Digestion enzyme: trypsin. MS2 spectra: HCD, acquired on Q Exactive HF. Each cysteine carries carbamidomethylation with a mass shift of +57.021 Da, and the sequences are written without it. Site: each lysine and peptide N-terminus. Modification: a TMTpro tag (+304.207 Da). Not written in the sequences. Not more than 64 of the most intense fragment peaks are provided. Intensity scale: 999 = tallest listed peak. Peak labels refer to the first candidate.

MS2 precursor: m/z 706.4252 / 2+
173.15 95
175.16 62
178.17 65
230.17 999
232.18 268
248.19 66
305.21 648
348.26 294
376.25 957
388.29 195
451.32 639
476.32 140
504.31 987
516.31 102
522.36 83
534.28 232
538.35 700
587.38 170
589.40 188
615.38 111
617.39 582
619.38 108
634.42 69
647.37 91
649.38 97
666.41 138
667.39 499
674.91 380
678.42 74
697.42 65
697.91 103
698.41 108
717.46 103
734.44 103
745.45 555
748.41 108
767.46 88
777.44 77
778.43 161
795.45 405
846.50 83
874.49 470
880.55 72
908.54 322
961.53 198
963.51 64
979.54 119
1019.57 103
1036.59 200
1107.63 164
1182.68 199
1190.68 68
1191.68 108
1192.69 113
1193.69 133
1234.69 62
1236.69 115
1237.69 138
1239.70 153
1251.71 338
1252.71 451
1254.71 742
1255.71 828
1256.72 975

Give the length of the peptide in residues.
7 residues.

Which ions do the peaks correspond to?
y1 (451.32); y2 (538.35); y3 (667.39); y4 (795.45); y5 (908.54); y6 (1036.59); b1 (376.25); b2 (504.31); b3 (617.39); b4 (745.45); b5 (874.49); b6 (961.53); y3-H2O (649.38); y4-H2O (777.44); y4-NH3 (778.43); y6-NH3 (1019.57); a1 (348.26); a2 (476.32); a3 (589.40); a4 (717.46); a5 (846.50); precursor-H2O++ (697.42); precursor-NH3++ (697.91); whole tag (305.21); precursor-NH3++ iso1 (698.41)

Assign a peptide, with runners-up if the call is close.
AQLQESK
Estimated probability: 0.99
Probable co-eluting peptide: NDLTSQK [z=2] - b2 (534.28); b3 (647.37); y3 (666.41); y4 (767.46); y5 (880.55); b6 (963.51)